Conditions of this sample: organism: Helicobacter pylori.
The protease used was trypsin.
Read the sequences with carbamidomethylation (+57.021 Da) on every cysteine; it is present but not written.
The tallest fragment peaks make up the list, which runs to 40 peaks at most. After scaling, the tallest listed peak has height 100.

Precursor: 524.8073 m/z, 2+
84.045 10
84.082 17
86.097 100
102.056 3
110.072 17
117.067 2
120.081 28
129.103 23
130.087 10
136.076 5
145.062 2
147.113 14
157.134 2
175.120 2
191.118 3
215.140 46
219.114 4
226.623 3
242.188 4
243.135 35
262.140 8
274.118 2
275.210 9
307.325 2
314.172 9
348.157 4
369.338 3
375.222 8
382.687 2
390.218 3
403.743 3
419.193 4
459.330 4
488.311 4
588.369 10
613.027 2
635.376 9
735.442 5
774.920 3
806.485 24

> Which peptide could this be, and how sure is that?
  IEAFEALKK (prob. 99%)

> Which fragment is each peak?
Imm-E-H2O at 84.045 | Imm-K-NH3 at 84.082 | Imm-L/I at 86.097 | Imm-E at 102.056 | Imm-F at 120.081 | y1-H2O at 129.103 | y1-NH3 at 130.087 | y1 at 147.113 | int. AF-CO at 191.118 | a2 at 215.140 | int. AF at 219.114 | int. LK at 242.188 | b2 at 243.135 | y2 at 275.210 | b3 at 314.172 | int. EAF at 348.157 | y7^2 at 403.743 | int. AFEA at 419.193 | y4 at 459.330 | y5 at 588.369 | y6 at 735.442 | y7 at 806.485

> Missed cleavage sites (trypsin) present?
Uncut after K8; total 1.